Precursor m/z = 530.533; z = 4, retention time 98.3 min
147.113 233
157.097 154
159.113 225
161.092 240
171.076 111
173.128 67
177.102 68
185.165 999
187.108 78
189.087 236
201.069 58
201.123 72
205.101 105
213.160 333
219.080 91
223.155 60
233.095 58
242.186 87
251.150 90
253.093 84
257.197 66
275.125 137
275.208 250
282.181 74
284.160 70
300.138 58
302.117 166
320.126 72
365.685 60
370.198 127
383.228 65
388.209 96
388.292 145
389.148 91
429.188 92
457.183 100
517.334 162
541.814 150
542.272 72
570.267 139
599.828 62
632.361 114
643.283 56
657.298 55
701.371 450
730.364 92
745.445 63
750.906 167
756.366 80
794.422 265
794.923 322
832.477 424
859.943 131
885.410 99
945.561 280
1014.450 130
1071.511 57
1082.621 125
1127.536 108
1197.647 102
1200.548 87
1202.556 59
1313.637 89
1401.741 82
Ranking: {"VLSTMSVGFDHLSLDELKK": 0.99}
Modified residues: none | Theoretical neutral mass: 2118.1031 Da | Matched intensity: 78% | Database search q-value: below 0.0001 | Organism: Dicentrarchus labrax | Observed mass: 2118.103 Da | Order not shown by the fragments: V1-L2, S3-T4, G8-F9
Matched peaks: 147.11 y(1)+ +K, 275.21 y(2)+ +K, 388.29 y(3)+ +L, 517.33 y(4)+ +E, 632.36 y(5)+ +D, 745.45 y(6)+ +L, 832.48 y(7)+ +S, 945.56 y(8)+ +L, 1082.62 y(9)+ +H, 541.81 y(9)++, 1197.65 y(10)+ +D, 1401.74 y(12)+ +GF, 701.37 y(12)++, 750.91 y(13)++ +V, 794.42 y(14)++ +S, 859.94 y(15)++ +M, 213.16 b(2)+ +VL, 257.20 y(2)-H2O+, 282.18 b(3)-H2O+, 383.23 b(4)-H2O+, 185.17 a(2)+, 157.10 int. VG, 159.11 int. SV-CO, 161.09 int. ST-CO, 171.08 int. ST-H2O, 173.13 int. LS-CO, 187.11 int. SV, 189.09 int. ST, 201.07 int. MS-H2O, 201.12 int. LS, 205.10 int. TM-CO, 219.08 int. MS, 223.16 int. HL-CO, 233.10 int. TM, 242.19 int. LK, 251.15 int. HL, 253.09 int. DH, 302.12 int. STM-H2O, 320.13 int. STM, 457.18 int. GFDH, 794.92 y(14)++ iso1

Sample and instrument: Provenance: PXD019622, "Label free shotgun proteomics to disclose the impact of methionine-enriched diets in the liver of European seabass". The sample under study is from Dicentrarchus labrax. Conditions of this sample: material: liver; time: 85 days of feeding. Protease used: trypsin. The measurements were made on Q Exactive.